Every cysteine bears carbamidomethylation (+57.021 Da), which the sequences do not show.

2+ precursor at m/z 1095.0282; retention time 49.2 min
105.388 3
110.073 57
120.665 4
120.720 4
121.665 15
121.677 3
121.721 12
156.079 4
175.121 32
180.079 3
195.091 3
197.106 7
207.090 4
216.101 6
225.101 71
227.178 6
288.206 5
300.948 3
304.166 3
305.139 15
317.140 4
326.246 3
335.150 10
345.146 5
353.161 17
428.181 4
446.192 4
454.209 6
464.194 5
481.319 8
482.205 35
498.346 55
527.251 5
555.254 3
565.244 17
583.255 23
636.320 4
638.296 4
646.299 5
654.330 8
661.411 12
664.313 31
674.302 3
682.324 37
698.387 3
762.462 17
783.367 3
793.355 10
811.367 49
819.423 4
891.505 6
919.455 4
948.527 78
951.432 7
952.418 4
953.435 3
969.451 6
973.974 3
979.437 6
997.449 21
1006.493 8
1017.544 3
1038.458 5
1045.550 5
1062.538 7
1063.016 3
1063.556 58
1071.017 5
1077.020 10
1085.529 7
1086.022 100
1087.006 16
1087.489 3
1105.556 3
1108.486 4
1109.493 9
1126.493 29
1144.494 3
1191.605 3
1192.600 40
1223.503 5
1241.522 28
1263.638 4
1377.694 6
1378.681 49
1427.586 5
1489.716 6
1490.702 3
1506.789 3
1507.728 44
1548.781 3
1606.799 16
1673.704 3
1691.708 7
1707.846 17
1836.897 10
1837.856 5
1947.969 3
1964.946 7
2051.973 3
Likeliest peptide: HSQETVEWEDGQ[Deamidated]TYPLIR
Probability correct: 0.90
Molecular formula: C96H141N25O34; Calculated monoisotopic mass: 2188.0073 Da; Precursor error: +15.8 ppm; Share of listed intensity explained: 82%; Cleavages seen: 16 of 17; Protein: Large ribosomal subunit protein bL31B (rpmE2, A0AAW9JW86); Protein positions: 30-47; Organism: Carnobacterium maltaromaticum; Order not fixed by the main ion series: P15-L16
Assignments: 110.07: Imm-H; 175.12: y(1); 197.11: a(2); 207.09: b(2)-H2O; 216.10: SQ internal; 225.10: b(2); 227.18: LI internal; 288.21: y(2); 335.15: b(3)-H2O; 345.15: SQE internal; 353.16: b(3); 446.19: SQET internal; 454.21: a(4); 464.19: b(4)-H2O; 481.32: y(4)-NH3; 482.21: b(4); 498.35: y(4); 565.24: b(5)-H2O; 583.26: b(5); 654.33: a(6); 661.41: y(5); 664.31: b(6)-H2O; 682.32: b(6); 762.46: y(6); 793.36: b(7)-H2O; 811.37: b(7); 891.51: y(7); 948.53: y(8); 951.43: b(16) 2+; 969.45: a(8); 973.97: y(16)-H2O 2+; 979.44: b(8)-H2O; 997.45: b(8); 1045.55: y(9)-H2O; 1063.56: y(9); 1086.02: prec-H2O 2+; 1108.49: b(9)-H2O; 1126.49: b(9); 1192.60: y(10); 1223.50: b(10)-H2O; 1241.52: b(10); 1378.68: y(11); 1427.59: b(12); 1489.72: y(12)-H2O; 1490.70: y(12)-NH3; 1507.73: y(12); 1606.80: y(13); 1673.70: b(14)-H2O; 1691.71: b(14); 1707.85: y(14); 1836.90: y(15); 1964.95: y(16); 2051.97: y(17)

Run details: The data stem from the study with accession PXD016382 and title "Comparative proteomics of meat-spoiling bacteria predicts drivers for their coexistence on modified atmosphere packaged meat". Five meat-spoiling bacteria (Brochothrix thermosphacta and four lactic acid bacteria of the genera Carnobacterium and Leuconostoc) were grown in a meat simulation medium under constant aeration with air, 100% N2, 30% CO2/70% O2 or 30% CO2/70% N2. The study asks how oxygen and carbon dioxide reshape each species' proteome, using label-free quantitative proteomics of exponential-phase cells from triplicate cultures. Recorded for this sample: material: bacterial cells; medium: meat simulation medium; time: exponential growth phase. The enzyme used for digestion was trypsin. Spectra from Q Exactive HF-X, fragmentation method HCD.